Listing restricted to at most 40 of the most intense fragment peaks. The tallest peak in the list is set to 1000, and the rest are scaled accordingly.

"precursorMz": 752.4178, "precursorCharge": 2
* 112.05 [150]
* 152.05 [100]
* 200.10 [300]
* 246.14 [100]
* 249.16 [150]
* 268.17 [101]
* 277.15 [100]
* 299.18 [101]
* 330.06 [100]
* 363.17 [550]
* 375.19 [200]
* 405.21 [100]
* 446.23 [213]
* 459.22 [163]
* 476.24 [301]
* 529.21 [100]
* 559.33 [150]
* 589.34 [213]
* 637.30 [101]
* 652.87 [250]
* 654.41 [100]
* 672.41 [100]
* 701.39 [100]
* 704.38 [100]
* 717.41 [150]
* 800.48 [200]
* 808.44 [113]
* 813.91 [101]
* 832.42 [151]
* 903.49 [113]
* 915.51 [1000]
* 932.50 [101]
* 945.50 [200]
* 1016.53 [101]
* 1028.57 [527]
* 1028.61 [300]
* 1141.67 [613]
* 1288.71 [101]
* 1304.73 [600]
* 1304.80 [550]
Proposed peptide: AQYLIDQLLAEAR, firm, 99%
Calculated monoisotopic mass: 1502.8093 Da
Mass error: +7.8 ppm
Share of listed intensity explained: 50%
Backbone bonds with an ion: 8 of 12
Source protein: Pyruvate dehydrogenase E1 component (aceE, P0AFG9)
Protein positions: 33-45
Organism: Escherichia coli
Peak annotations: 375.19 = y3; 446.23 = y4; 672.41 = y6; 1028.57 = y9; 1141.67 = y10; 1304.73 = y11; 652.87 = y11²⁺; 200.10 = b2; 363.17 = b3; 589.34 = b5; 832.42 = b7; 945.50 = b8; 459.22 = b4-NH3; 249.16 = int. YL-CO; 277.15 = int. YL; 405.21 = int. QYL

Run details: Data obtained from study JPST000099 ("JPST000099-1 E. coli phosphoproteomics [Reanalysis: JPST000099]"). The analysed material came from Escherichia coli. Sample details: extract: phosphopeptide enrichment. Peptides were produced with trypsin as the protease. Acquisition was done on TripleTOF 5600.